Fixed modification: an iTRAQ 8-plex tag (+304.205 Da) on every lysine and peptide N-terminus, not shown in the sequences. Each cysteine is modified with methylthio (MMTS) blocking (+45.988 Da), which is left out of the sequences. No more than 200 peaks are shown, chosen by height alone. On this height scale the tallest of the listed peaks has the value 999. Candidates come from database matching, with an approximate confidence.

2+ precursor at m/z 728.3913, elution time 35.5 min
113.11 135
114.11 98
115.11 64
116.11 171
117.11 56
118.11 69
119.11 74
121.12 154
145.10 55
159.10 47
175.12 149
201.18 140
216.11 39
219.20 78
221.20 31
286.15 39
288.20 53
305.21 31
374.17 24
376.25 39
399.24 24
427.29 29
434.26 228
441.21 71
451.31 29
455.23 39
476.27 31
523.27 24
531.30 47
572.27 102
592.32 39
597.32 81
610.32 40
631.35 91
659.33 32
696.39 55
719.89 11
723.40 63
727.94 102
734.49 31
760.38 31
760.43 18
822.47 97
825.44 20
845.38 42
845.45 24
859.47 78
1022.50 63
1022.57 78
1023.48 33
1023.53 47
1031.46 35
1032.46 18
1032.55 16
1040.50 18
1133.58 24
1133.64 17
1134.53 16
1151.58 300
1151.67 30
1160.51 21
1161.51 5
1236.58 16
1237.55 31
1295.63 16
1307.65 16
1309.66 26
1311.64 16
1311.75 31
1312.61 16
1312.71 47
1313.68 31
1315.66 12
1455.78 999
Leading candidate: EYVESQLQR
Confidence in the match: 0.99
Chemical formula: C56[13C]7H102N17[15N]O21
Calculated mass: 1454.7672 Da
Mass error: +0.6 ppm
Matched intensity: 55%
Cleavages seen: 6 of 8
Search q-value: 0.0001
Residues whose order the peaks leave open: S5-Q6, L7-Q8
Peak assignments: [(113.11, "reporter ion"), (114.11, "reporter ion"), (115.11, "reporter ion"), (116.11, "reporter ion"), (117.11, "reporter ion"), (118.11, "reporter ion"), (119.11, "reporter ion"), (121.12, "reporter ion"), (175.12, "y1"), (286.15, "y2-NH3"), (399.24, "y3-NH3"), (434.26, "b1"), (597.32, "b2"), (631.35, "y5"), (696.39, "b3"), (760.38, "y6"), (825.44, "b4"), (859.47, "y7"), (1022.50, "b6-H2O"), (1023.48, "b6-NH3"), (1040.50, "b6"), (1455.78, "precursor")]

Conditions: Sample from Homo sapiens. Recorded for this sample: strain: Calu-3; material: cells. Digested with trypsin. Instrument used: TripleTOF 5600.